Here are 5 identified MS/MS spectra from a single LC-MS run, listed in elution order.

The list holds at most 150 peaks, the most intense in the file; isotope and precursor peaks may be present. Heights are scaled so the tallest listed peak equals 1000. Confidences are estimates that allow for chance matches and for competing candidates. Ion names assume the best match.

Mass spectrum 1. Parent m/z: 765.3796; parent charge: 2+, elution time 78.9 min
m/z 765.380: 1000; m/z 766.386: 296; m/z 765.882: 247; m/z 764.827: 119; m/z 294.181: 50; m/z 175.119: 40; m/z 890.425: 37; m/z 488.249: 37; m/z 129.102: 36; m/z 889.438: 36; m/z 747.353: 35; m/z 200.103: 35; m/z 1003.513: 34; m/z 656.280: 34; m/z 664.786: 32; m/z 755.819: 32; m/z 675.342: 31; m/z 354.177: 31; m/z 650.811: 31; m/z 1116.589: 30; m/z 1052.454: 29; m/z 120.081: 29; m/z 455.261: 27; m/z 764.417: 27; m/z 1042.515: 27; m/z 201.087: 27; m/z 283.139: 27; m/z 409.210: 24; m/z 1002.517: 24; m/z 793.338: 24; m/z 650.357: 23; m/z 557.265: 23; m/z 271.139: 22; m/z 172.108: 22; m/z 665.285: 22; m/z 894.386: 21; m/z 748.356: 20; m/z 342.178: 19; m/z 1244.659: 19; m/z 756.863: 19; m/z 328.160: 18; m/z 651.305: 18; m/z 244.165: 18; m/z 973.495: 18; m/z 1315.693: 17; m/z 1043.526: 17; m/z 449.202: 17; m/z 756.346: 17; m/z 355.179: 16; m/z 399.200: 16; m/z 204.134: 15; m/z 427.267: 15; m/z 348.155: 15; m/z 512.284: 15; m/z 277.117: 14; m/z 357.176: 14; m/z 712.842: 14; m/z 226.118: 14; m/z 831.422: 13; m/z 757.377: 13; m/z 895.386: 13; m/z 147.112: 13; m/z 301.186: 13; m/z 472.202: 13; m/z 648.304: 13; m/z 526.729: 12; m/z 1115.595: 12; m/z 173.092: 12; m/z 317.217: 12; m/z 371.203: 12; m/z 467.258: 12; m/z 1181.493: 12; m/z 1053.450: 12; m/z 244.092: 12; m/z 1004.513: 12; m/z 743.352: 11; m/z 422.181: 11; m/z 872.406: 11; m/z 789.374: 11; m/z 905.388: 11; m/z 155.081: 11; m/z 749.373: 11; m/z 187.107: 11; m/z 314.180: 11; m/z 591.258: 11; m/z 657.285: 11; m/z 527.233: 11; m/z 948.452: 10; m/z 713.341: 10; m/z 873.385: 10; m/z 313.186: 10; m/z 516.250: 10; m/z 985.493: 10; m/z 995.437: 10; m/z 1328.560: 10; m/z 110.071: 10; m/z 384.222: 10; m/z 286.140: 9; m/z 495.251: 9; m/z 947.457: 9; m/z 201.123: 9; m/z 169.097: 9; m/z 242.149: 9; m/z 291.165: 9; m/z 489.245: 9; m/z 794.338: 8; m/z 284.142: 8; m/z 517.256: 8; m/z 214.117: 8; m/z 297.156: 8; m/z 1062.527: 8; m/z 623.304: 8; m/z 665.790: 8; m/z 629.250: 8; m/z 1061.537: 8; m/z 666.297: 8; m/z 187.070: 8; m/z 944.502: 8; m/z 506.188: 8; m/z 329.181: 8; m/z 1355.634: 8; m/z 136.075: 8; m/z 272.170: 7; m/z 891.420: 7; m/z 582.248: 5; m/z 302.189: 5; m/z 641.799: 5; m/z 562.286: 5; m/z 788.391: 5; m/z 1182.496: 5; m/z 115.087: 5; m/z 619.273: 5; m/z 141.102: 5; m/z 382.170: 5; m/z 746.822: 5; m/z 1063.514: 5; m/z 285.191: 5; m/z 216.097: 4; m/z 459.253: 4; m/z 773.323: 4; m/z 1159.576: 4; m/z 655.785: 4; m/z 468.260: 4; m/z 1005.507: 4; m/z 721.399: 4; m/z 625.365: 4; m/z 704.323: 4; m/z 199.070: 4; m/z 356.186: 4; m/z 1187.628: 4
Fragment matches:
mz,ion
175.119,y1
354.177,b3-NH3
355.179,b3-NH3+i
356.186,b3-NH3+2i
357.176,b7^2
371.203,b3
409.210,y7^2
488.249,y4
557.265,b5
704.323,y6
756.863,p-NH3^2
765.380,p^2
765.882,p^2+i
766.386,p^2+2i
973.495,y9
1042.515,b10
1043.526,b10+i
1159.576,y11
1355.634,b13
What it could be:
1) RVDADGVITDTPDR - 90%
Theoretical neutral mass: 1528.7481 Da

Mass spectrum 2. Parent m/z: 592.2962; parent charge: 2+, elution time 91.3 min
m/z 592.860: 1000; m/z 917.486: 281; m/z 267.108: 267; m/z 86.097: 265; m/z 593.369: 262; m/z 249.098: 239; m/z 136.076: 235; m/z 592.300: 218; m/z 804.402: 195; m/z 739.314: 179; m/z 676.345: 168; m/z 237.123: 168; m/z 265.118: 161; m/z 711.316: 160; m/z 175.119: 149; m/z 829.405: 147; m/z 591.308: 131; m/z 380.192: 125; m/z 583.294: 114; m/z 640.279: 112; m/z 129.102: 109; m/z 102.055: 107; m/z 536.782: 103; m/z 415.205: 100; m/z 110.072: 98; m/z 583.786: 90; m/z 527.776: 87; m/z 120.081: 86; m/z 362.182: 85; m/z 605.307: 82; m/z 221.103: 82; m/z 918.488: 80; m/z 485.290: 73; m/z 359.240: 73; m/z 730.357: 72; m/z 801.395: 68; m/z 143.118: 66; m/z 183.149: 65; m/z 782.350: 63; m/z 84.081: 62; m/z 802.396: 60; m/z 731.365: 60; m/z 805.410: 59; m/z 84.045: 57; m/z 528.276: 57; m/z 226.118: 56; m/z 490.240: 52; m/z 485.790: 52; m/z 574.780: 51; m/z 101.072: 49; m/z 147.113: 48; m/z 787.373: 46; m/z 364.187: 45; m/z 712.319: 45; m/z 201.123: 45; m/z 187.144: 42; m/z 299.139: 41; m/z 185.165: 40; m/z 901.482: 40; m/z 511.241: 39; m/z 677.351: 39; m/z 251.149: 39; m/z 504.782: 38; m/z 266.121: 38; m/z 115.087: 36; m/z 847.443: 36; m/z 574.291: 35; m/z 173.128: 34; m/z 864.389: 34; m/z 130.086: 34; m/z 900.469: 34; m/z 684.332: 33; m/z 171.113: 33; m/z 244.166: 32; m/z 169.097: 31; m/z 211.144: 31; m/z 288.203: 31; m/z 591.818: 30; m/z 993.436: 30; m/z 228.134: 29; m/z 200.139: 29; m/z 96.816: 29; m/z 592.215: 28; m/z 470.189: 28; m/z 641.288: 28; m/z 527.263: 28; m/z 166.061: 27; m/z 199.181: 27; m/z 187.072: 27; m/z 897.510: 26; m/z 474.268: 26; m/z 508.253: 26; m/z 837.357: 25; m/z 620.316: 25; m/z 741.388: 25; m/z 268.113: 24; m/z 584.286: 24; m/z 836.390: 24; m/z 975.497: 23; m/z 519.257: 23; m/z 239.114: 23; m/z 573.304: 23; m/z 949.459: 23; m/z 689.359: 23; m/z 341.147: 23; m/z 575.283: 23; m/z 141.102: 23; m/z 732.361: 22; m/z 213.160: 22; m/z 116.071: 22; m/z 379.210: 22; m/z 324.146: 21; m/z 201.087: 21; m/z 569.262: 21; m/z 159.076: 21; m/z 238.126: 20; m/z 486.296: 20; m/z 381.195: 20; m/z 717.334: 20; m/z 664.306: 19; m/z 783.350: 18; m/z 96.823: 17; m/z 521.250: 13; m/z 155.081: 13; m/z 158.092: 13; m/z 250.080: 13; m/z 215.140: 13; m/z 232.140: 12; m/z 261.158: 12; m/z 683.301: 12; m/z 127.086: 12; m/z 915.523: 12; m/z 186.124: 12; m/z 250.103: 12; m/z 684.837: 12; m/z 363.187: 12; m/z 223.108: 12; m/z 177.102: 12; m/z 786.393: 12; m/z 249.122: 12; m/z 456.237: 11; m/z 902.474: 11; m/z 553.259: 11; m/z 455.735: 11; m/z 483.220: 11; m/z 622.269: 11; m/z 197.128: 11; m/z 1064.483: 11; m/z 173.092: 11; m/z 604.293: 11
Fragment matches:
mz,ion
84.045,immonium E-H2O
86.097,immonium L/I
101.072,immonium Q
102.055,a1
110.072,immonium H
158.092,y1-NH3
159.076,int. DA-CO
175.119,y1
187.072,int. DA
239.114,a2
249.098,b2-H2O
250.103,b2-H2O+i
251.149,int. HL
267.108,b2
268.113,b2+i
288.203,y2
359.240,y3
362.182,b3-H2O
363.187,b3-H2O+i
379.210,int. HLQ
380.192,b3
381.195,b3+i
474.268,y4
490.240,b4-H2O
508.253,b4
527.776,y9^2
528.276,y9^2+i
583.294,p-H2O^2
583.786,p-NH3^2
584.286,p-NH3^2+i
592.300,p^2
605.307,y5
676.345,y6
677.351,y6+i
786.393,y7-H2O
787.373,y7-NH3
804.402,y7
805.410,y7+i
917.486,y8
918.488,y8+i
What it could be:
1) EHLQAMDALR - 99%
Theoretical neutral mass: 1182.5815 Da

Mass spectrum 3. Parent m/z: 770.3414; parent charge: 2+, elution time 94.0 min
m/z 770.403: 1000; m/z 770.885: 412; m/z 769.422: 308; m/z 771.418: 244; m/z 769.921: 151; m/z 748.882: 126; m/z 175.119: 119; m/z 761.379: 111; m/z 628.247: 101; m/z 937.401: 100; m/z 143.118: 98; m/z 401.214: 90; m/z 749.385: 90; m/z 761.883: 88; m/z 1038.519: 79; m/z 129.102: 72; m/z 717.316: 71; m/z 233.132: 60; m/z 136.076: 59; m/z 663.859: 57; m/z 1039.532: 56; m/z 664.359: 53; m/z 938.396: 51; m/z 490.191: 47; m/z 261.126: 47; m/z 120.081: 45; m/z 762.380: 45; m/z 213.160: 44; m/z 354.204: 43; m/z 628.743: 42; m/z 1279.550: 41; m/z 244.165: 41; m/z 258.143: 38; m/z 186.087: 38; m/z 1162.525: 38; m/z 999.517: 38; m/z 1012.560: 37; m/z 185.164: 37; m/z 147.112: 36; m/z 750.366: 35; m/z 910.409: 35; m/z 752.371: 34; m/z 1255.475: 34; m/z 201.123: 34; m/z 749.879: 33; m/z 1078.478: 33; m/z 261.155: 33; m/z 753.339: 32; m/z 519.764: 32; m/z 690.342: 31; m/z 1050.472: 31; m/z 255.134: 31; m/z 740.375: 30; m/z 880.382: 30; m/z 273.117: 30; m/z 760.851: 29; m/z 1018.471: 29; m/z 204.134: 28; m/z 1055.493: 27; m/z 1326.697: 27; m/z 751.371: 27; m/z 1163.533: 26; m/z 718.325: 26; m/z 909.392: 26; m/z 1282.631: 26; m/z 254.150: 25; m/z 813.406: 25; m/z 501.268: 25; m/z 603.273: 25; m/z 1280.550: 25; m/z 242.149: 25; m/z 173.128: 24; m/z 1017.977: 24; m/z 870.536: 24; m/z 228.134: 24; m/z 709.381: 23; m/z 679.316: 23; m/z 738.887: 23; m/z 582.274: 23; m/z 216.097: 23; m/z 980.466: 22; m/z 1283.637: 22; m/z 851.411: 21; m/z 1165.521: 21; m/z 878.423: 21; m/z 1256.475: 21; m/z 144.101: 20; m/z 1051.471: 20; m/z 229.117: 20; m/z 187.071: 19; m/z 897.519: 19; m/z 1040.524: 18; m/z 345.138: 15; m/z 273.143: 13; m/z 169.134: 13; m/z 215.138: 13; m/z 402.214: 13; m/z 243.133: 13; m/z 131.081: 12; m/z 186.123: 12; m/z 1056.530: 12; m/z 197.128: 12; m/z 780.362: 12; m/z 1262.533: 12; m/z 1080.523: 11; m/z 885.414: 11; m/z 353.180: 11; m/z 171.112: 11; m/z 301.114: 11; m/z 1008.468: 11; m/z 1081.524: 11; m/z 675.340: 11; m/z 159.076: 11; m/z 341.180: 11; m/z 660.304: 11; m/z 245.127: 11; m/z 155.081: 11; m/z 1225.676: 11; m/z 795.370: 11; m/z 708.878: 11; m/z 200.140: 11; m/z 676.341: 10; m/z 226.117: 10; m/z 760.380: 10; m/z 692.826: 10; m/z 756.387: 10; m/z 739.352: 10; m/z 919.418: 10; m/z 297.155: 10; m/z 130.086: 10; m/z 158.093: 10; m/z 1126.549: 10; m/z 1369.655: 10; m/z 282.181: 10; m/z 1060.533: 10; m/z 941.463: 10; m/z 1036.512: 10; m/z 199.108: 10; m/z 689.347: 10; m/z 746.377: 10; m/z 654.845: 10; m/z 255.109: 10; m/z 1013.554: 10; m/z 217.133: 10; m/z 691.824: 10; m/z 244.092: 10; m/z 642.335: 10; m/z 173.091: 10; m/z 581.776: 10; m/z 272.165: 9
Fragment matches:
mz,ion
136.076,immonium Y
158.093,y1-NH3
175.119,y1
197.128,b2-CH4SO
233.132,a2
261.126,b2
401.214,y3
402.214,y3+i
490.191,b4
603.273,b5
660.304,b6
717.316,y7
718.325,y7+i
880.382,b8
937.401,y9
938.396,y9+i
1050.472,y10
1051.471,y10+i
1165.521,y11
1262.533,y12-NH3
1279.550,y12
1280.550,y12+i
What it could be:
1) M[+15.9949]LNDLGYGSGDPER - 99%
Theoretical neutral mass: 1538.6671 Da

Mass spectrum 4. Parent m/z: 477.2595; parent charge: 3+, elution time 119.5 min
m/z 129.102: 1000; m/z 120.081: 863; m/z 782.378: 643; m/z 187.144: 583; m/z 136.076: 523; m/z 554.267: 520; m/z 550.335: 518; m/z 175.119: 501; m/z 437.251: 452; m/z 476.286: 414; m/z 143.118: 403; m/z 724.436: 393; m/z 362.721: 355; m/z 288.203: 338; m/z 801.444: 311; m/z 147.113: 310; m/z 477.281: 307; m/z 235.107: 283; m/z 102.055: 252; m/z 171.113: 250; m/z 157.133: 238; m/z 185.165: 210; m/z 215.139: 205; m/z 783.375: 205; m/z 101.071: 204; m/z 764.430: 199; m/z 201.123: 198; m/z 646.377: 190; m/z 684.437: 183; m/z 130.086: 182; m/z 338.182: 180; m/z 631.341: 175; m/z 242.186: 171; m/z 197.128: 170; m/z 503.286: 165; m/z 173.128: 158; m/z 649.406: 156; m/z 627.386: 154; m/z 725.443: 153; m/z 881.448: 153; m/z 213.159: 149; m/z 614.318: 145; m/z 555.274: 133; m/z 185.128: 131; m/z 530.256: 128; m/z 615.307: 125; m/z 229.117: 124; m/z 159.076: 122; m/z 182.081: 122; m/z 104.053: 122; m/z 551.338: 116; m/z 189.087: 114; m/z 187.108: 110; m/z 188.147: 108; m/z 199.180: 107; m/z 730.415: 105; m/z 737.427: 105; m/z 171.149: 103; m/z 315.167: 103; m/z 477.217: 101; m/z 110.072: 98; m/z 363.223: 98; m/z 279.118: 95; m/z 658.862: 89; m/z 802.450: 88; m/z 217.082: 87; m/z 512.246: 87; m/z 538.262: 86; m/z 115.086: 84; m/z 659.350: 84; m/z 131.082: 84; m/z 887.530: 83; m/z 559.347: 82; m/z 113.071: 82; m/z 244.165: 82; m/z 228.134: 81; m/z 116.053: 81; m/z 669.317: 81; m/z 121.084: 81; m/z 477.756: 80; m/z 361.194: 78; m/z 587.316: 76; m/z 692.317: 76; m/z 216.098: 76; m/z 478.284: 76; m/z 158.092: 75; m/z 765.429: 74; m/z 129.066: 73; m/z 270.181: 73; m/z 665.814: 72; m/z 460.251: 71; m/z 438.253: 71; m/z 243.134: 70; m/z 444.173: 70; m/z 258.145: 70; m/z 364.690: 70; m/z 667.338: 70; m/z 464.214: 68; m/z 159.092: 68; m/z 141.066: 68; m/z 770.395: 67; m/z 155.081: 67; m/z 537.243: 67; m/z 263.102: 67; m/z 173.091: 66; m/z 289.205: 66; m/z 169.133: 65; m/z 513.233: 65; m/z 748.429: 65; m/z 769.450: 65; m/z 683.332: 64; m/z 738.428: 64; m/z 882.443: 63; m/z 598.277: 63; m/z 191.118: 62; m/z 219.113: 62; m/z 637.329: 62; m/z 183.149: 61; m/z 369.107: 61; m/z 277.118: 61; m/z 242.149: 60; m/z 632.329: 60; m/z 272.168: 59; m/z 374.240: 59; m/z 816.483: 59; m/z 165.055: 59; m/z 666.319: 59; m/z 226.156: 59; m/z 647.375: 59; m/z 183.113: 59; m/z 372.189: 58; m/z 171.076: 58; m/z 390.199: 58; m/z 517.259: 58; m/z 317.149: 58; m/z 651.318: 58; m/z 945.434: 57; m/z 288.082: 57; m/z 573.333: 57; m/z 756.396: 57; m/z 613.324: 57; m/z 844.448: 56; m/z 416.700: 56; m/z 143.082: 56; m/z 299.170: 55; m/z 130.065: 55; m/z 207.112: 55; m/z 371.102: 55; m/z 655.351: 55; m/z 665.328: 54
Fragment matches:
mz,ion
101.071,immonium Q
129.102,y1-H2O
130.086,y1-NH3
147.113,y1
315.167,b3
372.189,y3-H2O
390.199,y3
503.286,y4
512.246,b5-H2O
513.233,b5-NH3
530.256,b5
613.324,y5-H2O
614.318,y5-NH3
631.341,y5
683.332,b7-NH3
730.415,y6
801.444,y7
802.450,y7+i
What it could be:
1) NSLNTVAVQLQDK - 90%
Theoretical neutral mass: 1428.7573 Da

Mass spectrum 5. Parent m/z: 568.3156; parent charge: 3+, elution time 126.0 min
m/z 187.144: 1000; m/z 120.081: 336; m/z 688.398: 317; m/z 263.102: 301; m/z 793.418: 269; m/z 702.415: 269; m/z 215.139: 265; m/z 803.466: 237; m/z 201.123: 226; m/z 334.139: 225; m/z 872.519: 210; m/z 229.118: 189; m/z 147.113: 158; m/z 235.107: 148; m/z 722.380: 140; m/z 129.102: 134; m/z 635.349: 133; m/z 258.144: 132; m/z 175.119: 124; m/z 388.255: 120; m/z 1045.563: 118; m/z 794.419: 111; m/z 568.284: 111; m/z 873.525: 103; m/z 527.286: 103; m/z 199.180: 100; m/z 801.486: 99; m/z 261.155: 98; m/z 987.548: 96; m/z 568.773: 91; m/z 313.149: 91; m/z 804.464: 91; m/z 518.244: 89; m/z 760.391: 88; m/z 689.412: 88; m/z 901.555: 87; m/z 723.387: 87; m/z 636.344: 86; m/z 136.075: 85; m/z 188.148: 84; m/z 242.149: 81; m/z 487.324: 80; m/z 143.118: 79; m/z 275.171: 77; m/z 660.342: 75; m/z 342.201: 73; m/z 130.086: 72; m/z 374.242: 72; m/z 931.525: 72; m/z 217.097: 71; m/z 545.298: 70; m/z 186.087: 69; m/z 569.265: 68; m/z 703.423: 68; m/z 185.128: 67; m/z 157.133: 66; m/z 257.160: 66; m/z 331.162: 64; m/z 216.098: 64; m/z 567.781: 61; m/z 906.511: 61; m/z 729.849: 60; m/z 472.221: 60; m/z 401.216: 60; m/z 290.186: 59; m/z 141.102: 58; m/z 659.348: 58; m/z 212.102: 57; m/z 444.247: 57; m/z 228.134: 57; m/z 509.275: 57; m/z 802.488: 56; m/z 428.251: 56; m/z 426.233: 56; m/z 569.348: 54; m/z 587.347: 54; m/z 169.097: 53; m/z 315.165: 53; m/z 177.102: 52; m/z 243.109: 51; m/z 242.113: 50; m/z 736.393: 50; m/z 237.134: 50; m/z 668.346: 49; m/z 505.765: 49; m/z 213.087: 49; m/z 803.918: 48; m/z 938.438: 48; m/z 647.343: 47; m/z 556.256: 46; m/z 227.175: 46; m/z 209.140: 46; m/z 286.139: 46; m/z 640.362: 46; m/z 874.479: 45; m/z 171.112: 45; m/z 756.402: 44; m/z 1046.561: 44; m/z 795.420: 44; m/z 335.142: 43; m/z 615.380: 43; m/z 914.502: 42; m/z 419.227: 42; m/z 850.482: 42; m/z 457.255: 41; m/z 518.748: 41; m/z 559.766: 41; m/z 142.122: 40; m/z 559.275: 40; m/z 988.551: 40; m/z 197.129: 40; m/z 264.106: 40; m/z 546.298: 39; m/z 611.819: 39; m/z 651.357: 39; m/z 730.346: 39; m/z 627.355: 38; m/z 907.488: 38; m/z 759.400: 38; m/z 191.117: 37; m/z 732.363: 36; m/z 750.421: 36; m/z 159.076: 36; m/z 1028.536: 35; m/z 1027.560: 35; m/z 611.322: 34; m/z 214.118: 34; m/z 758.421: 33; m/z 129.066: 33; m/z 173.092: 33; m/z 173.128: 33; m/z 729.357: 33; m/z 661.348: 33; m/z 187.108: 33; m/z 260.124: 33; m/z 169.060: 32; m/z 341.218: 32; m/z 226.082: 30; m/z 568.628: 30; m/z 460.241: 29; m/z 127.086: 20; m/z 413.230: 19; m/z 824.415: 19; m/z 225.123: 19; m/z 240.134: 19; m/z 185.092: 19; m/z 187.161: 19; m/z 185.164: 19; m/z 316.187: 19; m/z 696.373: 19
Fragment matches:
mz,ion
129.102,y1-H2O
130.086,y1-NH3
147.113,y1
187.144,a2
188.148,a2+i
197.129,b2-H2O
215.139,b2
242.113,int. TGT-H2O
257.160,y2-H2O
258.144,y2-NH3
260.124,int. TGT
275.171,y2
315.165,int. SQV
316.187,b3
331.162,int. TGTA
341.218,int. QVL
388.255,y3
428.251,int. SQVL
457.255,y8-H2O^2
487.324,y4
527.286,b6-H2O
545.298,b6
546.298,b6+i
615.380,y5
640.362,b7-H2O
702.415,y6
703.423,y6+i
736.393,y14-NH3^2
803.466,y7
804.464,y7+i
914.502,y8-NH3
931.525,y8
1027.560,y9-H2O
1028.536,y9-NH3
1045.563,y9
1046.561,y9+i
What it could be:
1) TITGTALNQTSQVLQK - 98%
Theoretical neutral mass: 1701.9261 Da

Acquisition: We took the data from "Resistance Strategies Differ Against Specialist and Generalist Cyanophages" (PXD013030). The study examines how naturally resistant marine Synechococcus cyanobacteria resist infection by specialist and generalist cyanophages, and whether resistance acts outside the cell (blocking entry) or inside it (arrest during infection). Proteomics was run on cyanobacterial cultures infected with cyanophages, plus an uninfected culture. Proteolysis: trypsin. For these measurements the instrument was Q Exactive and fragmentation was done by HCD.